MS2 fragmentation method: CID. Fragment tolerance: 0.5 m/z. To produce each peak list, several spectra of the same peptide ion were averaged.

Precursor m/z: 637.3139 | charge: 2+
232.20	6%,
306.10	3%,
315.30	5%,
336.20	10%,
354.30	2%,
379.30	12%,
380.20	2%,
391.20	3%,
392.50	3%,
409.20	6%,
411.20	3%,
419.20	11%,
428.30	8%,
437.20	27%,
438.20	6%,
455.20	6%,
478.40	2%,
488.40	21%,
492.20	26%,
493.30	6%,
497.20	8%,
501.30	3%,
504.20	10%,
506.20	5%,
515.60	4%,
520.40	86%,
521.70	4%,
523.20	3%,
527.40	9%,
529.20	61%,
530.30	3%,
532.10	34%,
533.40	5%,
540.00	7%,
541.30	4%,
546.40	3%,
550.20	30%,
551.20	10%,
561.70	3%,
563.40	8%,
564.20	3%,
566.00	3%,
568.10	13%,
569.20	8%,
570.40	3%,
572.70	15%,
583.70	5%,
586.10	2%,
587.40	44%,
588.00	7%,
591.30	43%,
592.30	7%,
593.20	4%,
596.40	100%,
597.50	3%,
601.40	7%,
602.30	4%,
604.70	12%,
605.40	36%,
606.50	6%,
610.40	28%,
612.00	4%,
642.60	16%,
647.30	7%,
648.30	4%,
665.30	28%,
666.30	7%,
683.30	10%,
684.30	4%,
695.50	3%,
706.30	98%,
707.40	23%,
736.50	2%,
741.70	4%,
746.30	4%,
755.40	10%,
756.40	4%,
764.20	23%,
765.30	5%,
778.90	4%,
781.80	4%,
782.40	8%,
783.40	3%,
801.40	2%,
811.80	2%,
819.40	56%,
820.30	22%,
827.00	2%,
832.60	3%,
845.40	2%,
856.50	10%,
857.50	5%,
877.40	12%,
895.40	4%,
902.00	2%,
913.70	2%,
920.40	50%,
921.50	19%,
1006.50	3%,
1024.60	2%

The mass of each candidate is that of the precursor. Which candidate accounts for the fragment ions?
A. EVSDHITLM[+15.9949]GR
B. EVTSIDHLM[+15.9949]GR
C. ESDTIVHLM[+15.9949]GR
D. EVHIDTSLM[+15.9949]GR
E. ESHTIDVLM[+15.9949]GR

Option E. In terms of matched b and y ions, the counts are 13 for A, 13 for B, 12 for C, 12 for D and 18 for E.

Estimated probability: 0.99
Explained peaks: 232.20 y2+; 336.20 b3-H2O+; 379.30 y3+; 380.20 y3+ 13C; 437.20 b4-H2O+; 438.20 b4-H2O+ 13C; 455.20 b4+; 492.20 y4+; 493.30 y4+ 13C; 529.20 y9++; 550.20 b5-H2O+ or b10++; 568.10 b5+; 572.70 y10++; 591.30 y5+; 592.30 y5+ 13C; 665.30 b6-H2O+; 666.30 b6-H2O+ 13C; 683.30 b6+; 684.30 b6+ 13C; 706.30 y6+; 707.40 y6+ 13C; 782.40 b7+; 783.40 b7+ 13C; 801.40 y7-H2O+; 819.40 y7+; 820.30 y7+ 13C; 877.40 b8-H2O+; 895.40 b8+; 920.40 y8+; 921.50 y8+ 13C